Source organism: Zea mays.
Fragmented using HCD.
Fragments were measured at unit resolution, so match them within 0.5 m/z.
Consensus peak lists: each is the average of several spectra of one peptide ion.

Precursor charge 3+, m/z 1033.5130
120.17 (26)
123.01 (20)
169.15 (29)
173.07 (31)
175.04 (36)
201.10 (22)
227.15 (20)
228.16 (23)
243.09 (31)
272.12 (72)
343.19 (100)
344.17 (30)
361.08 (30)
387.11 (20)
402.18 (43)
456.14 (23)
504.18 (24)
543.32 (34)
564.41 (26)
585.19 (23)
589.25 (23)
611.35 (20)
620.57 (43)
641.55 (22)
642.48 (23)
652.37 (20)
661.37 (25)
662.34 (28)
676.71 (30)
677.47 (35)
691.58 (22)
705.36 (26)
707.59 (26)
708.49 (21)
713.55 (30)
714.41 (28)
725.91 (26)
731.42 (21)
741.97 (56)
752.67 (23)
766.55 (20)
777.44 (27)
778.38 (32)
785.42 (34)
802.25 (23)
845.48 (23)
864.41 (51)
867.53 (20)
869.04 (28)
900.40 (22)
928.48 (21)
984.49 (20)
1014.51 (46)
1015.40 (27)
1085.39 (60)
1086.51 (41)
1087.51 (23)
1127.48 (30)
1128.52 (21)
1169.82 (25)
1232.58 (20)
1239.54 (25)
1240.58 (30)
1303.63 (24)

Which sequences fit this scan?
SLC[+57.0215]LDGRPVELLEALEAM[+15.9949]ANDNQSIAPR
P(correct): 99%

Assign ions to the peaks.
a2 173.07 | y1 175.04 | b2 201.10 | y2 272.12 | y3 343.19 | b3 361.08 | b7(2+) 402.18 | b4-H2O or y4 456.14 | y5 543.32 | b10(2+) 564.41 | b5 589.25 | y12(2+) 652.37 | b12(2+) 677.47 | b13(2+) 741.97 | b14(2+) 777.44 | y7 785.42 | b7 802.25 | y8 900.40 | y9 1014.51 | y9 13C 1015.40 | y10 1085.39 | y10 13C 1086.51 | b10 1127.48 | b10 13C 1128.52 | y11 1232.58 | b11 1240.58 | y12 1303.63

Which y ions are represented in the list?
y1, y2, y3, y5, y7, y8, y9, y10, y11 and y12.